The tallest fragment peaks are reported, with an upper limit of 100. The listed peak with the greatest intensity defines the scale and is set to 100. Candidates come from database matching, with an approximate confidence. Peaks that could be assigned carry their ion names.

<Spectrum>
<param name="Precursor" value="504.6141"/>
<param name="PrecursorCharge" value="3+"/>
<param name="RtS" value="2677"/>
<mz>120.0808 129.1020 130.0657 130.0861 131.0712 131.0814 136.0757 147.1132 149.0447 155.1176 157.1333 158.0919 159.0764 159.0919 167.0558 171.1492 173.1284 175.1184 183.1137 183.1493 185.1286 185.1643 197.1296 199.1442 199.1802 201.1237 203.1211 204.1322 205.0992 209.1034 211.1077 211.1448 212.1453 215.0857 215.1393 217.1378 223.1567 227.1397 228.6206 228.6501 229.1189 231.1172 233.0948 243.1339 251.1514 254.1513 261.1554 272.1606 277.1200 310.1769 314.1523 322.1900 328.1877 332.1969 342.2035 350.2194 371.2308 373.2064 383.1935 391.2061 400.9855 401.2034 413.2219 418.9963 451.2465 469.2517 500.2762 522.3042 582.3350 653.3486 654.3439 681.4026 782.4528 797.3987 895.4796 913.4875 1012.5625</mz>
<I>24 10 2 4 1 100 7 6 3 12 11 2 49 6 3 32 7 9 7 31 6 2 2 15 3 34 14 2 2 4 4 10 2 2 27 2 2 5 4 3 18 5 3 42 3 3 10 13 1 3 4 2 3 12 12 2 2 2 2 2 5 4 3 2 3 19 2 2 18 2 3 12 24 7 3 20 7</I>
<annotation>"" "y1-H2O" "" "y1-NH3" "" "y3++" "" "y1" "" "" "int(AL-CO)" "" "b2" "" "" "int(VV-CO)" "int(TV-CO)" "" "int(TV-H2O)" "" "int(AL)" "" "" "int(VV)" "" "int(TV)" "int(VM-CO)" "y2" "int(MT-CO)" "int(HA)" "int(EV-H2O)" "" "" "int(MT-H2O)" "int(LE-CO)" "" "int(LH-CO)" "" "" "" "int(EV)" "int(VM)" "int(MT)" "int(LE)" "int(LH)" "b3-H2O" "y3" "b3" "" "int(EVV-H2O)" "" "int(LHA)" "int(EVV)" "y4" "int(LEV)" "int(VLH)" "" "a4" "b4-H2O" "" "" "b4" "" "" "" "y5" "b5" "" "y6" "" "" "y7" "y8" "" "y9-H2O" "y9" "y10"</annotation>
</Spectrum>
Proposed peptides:
1) SALEVVMTVLHAGGK (99%)
Modified residues: none
Formula: C66H114N18O20S
Monoisotopic mass: 1510.8177 Da
Mass error: +1.8 ppm
Share of listed intensity explained: 78%
Cleavages seen: 13 of 14
Observed mass: 1510.820 Da

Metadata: Digestion: trypsin. Instrument: Q Exactive HF; fragmentation: HCD.